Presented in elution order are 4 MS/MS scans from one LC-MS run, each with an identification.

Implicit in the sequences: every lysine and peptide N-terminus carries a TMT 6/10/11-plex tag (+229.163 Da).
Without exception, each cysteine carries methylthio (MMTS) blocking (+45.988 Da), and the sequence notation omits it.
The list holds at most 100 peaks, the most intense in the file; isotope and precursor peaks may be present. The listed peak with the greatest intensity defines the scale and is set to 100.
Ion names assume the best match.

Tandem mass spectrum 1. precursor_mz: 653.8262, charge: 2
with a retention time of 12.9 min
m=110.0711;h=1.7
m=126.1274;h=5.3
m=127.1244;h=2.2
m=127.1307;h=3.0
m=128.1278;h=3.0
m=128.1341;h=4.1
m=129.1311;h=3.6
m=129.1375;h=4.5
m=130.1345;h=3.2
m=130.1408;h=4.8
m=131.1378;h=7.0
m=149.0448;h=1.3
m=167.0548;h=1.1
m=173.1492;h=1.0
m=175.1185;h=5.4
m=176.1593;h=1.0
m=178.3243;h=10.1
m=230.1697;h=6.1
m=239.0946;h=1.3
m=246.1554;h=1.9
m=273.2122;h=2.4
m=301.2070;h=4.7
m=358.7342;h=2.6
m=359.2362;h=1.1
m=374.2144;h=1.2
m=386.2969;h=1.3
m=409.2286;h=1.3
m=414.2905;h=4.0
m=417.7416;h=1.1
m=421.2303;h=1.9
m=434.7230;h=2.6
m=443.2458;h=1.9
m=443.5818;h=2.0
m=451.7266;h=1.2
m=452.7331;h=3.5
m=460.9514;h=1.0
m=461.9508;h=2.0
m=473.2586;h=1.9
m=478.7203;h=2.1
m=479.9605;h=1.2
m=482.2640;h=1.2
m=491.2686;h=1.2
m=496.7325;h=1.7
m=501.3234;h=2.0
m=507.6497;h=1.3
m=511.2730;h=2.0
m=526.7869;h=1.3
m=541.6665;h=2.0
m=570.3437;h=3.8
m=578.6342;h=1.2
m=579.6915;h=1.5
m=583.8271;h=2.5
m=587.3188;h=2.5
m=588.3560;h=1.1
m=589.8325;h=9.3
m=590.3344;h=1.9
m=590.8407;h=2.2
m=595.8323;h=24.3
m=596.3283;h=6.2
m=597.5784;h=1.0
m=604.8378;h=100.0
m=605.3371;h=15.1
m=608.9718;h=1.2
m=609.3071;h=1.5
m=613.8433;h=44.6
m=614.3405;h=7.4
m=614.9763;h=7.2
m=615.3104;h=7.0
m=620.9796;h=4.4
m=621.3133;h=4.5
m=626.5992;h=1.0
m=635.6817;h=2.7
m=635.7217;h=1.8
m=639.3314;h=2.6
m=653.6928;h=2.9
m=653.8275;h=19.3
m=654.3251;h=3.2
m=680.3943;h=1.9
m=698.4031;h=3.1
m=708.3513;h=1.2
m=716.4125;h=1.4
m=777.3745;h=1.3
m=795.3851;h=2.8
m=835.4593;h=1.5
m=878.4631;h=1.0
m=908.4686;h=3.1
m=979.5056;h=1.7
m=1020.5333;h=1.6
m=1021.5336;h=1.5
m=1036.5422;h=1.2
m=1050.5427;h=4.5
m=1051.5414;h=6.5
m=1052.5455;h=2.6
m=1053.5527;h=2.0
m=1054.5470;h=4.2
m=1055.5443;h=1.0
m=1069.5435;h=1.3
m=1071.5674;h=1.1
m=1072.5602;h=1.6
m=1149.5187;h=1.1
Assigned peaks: 110.0711 (immonium H), 126.1274 (reporter ion), 127.1244 (reporter ion), 127.1307 (reporter ion), 128.1278 (reporter ion), 128.1341 (reporter ion), 129.1311 (reporter ion), 129.1375 (reporter ion), 130.1345 (reporter ion), 130.1408 (reporter ion), 131.1378 (reporter ion), 175.1185 (y1), 230.1697 (whole tag), 246.1554 (y2), 273.2122 (a1), 301.2070 (b1), 374.2144 (y3), 386.2969 (a2), 414.2905 (b2), 482.2640 (b7-H3PO4 2+), 501.3234 (b3), 511.2730 (y4), 570.3437 (b4-H3PO4), 604.8378 (prec-H3PO4 2+), 605.3371 (prec-H3PO4 2+ M+1), 639.3314 (y5), 653.8275 (prec 2+), 654.3251 (prec 2+ M+1), 698.4031 (b5-H3PO4), 708.3513 (y6-H3PO4), 795.3851 (y7-H3PO4), 835.4593 (b6-H3PO4), 908.4686 (y8-H3PO4)
ID: ALSS[Phospho]QHQAR - high, 98%

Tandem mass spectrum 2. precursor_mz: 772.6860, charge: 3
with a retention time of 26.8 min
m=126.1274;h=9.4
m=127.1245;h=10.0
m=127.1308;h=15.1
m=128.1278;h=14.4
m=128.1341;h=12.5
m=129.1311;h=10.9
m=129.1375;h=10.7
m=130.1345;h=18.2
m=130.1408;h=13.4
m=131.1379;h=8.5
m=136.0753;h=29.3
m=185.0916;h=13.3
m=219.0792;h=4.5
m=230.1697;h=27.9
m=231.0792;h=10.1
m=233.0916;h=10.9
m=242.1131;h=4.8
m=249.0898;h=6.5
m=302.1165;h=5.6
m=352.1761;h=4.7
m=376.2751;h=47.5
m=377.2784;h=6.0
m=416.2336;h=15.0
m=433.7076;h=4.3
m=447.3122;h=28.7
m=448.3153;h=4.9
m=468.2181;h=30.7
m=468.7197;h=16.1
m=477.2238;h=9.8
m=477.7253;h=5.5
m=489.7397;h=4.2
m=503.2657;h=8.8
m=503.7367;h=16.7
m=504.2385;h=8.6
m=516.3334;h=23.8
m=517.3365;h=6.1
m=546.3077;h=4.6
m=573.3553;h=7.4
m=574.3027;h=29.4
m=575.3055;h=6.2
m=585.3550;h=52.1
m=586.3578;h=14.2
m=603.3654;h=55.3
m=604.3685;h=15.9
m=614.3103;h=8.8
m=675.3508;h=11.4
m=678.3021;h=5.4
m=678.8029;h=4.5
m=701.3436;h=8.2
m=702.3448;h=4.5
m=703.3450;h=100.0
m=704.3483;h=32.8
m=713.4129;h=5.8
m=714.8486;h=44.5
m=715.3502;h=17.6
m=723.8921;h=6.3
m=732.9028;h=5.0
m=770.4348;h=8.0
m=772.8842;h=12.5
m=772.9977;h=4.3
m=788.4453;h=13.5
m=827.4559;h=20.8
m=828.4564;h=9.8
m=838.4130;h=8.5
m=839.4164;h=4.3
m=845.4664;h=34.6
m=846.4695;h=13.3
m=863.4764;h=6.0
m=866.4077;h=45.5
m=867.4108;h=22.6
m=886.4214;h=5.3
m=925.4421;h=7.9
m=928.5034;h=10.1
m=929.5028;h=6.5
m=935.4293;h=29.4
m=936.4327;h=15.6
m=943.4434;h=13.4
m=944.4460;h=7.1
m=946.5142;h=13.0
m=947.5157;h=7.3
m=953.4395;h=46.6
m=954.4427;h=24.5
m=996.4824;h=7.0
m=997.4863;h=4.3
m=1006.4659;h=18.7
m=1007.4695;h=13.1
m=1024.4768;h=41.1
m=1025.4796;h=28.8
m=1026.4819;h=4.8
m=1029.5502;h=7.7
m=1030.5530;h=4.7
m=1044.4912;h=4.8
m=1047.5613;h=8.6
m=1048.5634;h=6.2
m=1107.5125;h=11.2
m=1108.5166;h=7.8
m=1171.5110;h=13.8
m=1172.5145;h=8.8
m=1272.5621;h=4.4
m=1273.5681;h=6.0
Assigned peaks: 126.1274 (reporter ion), 127.1245 (reporter ion), 127.1308 (reporter ion), 128.1278 (reporter ion), 128.1341 (reporter ion), 129.1311 (reporter ion), 129.1375 (reporter ion), 130.1345 (reporter ion), 130.1408 (reporter ion), 131.1379 (reporter ion), 136.0753 (immonium Y), 219.0792 (int. AM[Oxidation]), 230.1697 (whole tag), 231.0792 (int. M[Oxidation]T-H2O), 249.0898 (int. M[Oxidation]T), 376.2751 (y1), 377.2784 (y1 M+1), 416.2336 (b2), 447.3122 (y2), 448.3153 (y2 M+1), 503.2657 (b3), 516.3334 (y3-H3PO4), 517.3365 (y3-H3PO4 M+1), 546.3077 (a4), 574.3027 (b4), 575.3055 (b4 M+1), 603.3654 (y4-H3PO4), 604.3685 (y4-H3PO4 M+1), 614.3103 (y3), 675.3508 (a5), 701.3436 (y4), 702.3448 (y4 M+1), 703.3450 (b5), 704.3483 (b5 M+1), 788.4453 (y6-H3PO4), 838.4130 (a6), 839.4164 (a6 M+1), 845.4664 (y7-H3PO4), 846.4695 (y7-H3PO4 M+1), 866.4077 (b6), 867.4108 (b6 M+1), 886.4214 (y6), 925.4421 (a7), 935.4293 (b7-H2O), 936.4327 (b7-H2O M+1), 943.4434 (y7), 944.4460 (y7 M+1), 946.5142 (y8-H3PO4), 947.5157 (y8-H3PO4 M+1), 953.4395 (b7), 954.4427 (b7 M+1), 996.4824 (a8), 997.4863 (a8 M+1), 1006.4659 (b8-H2O), 1007.4695 (b8-H2O M+1), 1024.4768 (b8), 1025.4796 (b8 M+1), 1026.4819 (b8 M+2), 1044.4912 (y8), 1047.5613 (y9-H3PO4), 1048.5634 (y9-H3PO4 M+1), 1107.5125 (b9-CH4SO), 1108.5166 (b9-CH4SO M+1), 1171.5110 (b9), 1172.5145 (b9 M+1), 1272.5621 (b10), 1273.5681 (b10 M+1)
ID: ADSAEYSAM[Oxidation]TTGGQSS[Phospho]AK - fairly high, 95%

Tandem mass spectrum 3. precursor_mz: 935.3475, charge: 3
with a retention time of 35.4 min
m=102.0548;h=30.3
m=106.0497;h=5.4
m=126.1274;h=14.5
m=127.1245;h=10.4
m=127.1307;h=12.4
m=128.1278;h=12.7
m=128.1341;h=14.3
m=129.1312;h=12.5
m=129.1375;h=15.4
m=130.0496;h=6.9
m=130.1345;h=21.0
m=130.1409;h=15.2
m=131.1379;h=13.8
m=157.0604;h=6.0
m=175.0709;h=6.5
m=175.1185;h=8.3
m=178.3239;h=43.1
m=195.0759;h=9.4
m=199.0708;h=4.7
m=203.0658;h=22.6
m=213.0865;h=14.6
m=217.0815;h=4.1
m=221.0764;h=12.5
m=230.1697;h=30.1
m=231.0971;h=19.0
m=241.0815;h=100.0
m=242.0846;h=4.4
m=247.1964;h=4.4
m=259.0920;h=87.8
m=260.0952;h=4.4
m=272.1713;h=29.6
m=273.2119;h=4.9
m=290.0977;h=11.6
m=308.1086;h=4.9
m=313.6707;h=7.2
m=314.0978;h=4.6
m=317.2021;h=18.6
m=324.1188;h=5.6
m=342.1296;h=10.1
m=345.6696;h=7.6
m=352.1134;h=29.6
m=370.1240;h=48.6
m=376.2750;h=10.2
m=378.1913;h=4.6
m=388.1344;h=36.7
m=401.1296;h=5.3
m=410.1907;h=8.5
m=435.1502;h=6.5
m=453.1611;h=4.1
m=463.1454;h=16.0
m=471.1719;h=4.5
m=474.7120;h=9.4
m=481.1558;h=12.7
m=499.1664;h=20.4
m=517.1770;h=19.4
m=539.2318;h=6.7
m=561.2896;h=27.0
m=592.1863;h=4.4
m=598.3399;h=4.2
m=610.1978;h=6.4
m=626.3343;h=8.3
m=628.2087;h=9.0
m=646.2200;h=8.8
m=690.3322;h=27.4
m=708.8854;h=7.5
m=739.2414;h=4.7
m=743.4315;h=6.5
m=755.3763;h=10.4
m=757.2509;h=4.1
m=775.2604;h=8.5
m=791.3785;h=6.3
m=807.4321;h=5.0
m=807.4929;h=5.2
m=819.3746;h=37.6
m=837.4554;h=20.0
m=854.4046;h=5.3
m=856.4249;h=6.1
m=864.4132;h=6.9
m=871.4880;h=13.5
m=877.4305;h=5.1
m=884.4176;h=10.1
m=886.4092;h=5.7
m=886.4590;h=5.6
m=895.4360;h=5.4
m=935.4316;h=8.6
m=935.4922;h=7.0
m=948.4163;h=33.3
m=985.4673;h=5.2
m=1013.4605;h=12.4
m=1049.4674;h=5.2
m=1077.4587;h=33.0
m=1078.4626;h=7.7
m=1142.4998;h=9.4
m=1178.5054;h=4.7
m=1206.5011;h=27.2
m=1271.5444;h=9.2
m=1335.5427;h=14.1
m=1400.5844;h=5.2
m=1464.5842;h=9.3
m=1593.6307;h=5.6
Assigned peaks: 102.0548 (immonium E), 106.0497 (y1), 126.1274 (reporter ion), 127.1245 (reporter ion), 127.1307 (reporter ion), 128.1278 (reporter ion), 128.1341 (reporter ion), 129.1312 (reporter ion), 129.1375 (reporter ion), 130.1345 (reporter ion), 130.1409 (reporter ion), 131.1379 (reporter ion), 203.0658 (y2-H2O), 221.0764 (y2), 230.1697 (whole tag), 290.0977 (y3-H2O), 308.1086 (y3), 317.2021 (b1), 370.1240 (int. EEE-H2O), 388.1344 (int. EEE), 517.1770 (int. EEEE), 561.2896 (b3), 626.3343 (b4-CH4SO), 690.3322 (b4), 755.3763 (b5-CH4SO), 791.3785 (a5), 819.3746 (b5), 884.4176 (b6-CH4SO), 948.4163 (b6), 1013.4605 (b7-CH4SO), 1049.4674 (a7), 1077.4587 (b7), 1078.4626 (b7 M+1), 1142.4998 (b8-CH4SO), 1178.5054 (a8), 1206.5011 (b8), 1271.5444 (b9-CH4SO), 1335.5427 (b9), 1400.5844 (b10-CH4SO), 1464.5842 (b10), 1593.6307 (b11)
ID: SPM[Oxidation]EEEEEEEEEEEEEEESDS - high, 99%

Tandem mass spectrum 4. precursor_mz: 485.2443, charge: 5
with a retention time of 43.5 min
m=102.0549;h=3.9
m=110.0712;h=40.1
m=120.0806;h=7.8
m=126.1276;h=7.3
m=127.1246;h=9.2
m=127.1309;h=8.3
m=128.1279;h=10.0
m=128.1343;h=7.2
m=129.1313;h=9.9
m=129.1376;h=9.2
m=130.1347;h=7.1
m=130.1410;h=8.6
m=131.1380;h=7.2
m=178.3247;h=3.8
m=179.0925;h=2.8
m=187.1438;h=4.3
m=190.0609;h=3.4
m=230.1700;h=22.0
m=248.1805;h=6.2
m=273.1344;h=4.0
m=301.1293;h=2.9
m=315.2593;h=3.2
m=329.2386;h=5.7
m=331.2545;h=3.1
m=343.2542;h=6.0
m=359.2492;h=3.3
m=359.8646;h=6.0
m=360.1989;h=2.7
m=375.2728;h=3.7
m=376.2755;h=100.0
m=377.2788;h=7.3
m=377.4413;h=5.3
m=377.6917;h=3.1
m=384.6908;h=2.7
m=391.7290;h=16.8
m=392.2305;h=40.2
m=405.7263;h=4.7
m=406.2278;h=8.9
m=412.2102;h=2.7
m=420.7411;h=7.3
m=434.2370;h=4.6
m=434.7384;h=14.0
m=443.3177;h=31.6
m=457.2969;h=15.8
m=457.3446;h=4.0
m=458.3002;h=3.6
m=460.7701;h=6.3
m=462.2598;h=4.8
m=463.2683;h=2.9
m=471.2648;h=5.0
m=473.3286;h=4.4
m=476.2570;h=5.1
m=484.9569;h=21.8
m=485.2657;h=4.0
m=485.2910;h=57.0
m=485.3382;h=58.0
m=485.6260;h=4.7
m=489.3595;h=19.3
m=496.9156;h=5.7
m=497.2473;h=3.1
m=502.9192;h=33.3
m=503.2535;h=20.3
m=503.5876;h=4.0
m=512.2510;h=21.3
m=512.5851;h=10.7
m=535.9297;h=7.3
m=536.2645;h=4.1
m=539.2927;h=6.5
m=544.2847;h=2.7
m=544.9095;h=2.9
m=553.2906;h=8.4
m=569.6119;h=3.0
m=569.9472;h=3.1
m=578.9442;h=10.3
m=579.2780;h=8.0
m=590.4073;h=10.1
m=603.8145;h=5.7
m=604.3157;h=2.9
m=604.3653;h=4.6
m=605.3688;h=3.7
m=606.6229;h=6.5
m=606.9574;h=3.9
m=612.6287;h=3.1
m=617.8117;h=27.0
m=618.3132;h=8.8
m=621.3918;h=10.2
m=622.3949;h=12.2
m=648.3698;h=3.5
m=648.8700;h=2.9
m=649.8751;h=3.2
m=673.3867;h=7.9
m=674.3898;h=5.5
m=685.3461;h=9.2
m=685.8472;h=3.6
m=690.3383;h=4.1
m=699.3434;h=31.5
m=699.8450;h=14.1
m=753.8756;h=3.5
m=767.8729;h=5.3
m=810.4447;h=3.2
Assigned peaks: 102.0549 (immonium E), 110.0712 (immonium H), 120.0806 (immonium F), 126.1276 (reporter ion), 127.1246 (reporter ion), 127.1309 (reporter ion), 128.1279 (reporter ion), 128.1343 (reporter ion), 129.1313 (reporter ion), 129.1376 (reporter ion), 130.1347 (reporter ion), 130.1410 (reporter ion), 131.1380 (reporter ion), 230.1700 (whole tag), 273.1344 (int. YH-CO), 301.1293 (int. YH), 315.2593 (a1), 343.2542 (b1), 359.2492 (y1-NH3), 376.2755 (y1), 377.2788 (y1 M+1), 405.7263 (b5-H3PO4 2+), 434.2370 (b6-H3PO4 2+), 457.2969 (b2), 458.3002 (b2 M+1), 489.3595 (y2), 544.9095 (b11 3+), 553.2906 (b8-H3PO4 2+), 590.4073 (y3), 604.3653 (b3), 605.3688 (b3 M+1), 617.8117 (b9-H3PO4 2+), 618.3132 (b9-H3PO4 2+ M+1), 673.3867 (b4-H3PO4), 674.3898 (b4-H3PO4 M+1), 699.3434 (b10-H3PO4 2+), 699.8450 (b10-H3PO4 2+ M+1), 767.8729 (b11-H3PO4 2+), 810.4447 (b5-H3PO4)
ID: LNFS[Phospho]HGTHEYHAETIK - high, 99%

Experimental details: The analysed material came from Mus musculus. Recorded for this sample: strain: C57BL/6J; material: quadriceps muscle; extract: TiO2 phosphopeptide enrichment (acetyl-lysine flow-through); sex: female; mixed groups: young, aged, aged + Corylin, pooled reference. Protease used: trypsin. Instrument for these spectra: Orbitrap Fusion Lumos.